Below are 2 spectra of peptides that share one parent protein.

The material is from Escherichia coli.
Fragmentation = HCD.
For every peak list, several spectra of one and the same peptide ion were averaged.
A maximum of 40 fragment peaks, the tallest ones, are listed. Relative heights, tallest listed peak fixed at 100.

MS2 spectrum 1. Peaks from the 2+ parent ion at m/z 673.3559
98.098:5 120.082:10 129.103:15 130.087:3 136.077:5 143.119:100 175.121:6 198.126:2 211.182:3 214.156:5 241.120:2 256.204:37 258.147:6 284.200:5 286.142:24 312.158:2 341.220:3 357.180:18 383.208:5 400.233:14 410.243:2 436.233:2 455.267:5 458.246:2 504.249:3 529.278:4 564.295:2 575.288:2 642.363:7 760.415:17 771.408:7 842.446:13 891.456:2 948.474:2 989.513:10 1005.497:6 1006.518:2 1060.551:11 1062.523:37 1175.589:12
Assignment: [+57.0215]-IIGGGMPVGAFGGR (prob. 0.99)
Peak identities: 175.12 is y1, 436.23 is y4, 564.30 is y6, 760.42 is y8, 891.46 is y9, 948.47 is y10, 1005.50 is y11, 1062.52 is y12, 1175.59 is y13, 284.20 is b2, 341.22 is b3, 455.27 is b5, 143.12 is a1, 256.20 is a2, 529.28 is int(PVGAFG), 120.08 is F immonium

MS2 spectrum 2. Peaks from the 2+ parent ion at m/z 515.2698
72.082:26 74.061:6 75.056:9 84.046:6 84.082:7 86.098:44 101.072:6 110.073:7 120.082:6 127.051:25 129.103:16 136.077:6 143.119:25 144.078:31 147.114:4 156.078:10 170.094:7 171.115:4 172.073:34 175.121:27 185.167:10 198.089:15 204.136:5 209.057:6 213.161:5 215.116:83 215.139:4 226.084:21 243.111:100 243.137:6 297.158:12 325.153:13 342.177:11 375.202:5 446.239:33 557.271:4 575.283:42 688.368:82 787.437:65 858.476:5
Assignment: [+57.0215]-NAVIEAAER (prob. 0.99)
Peak identities: 175.12 is y1, 375.20 is y3, 446.24 is y4, 575.28 is y5, 688.37 is y6, 787.44 is y7, 858.48 is y8, 172.07 is b1, 243.11 is b2, 342.18 is b3, 557.27 is y5-H2O, 226.08 is b2-NH3, 325.15 is b3-NH3, 144.08 is a1, 215.12 is a2, 143.12 is int(AV-CO), 171.12 is int(AV), 185.17 is int(VI-CO), 213.16 is int(VI), 215.14 is int(IE-CO), 243.14 is int(IE), 72.08 is V immonium, 84.05 is E-H2O immonium, 86.10 is L/I immonium

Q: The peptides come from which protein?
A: Glutamate-1-semialdehyde 2,1-aminomutase (hemL, P23893).

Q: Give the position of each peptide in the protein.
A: NAVIEAAER (73-81), IIGGGMPVGAFGGR (266-279).

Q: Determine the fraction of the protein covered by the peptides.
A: Sequence coverage: 23/426 residues, 5%.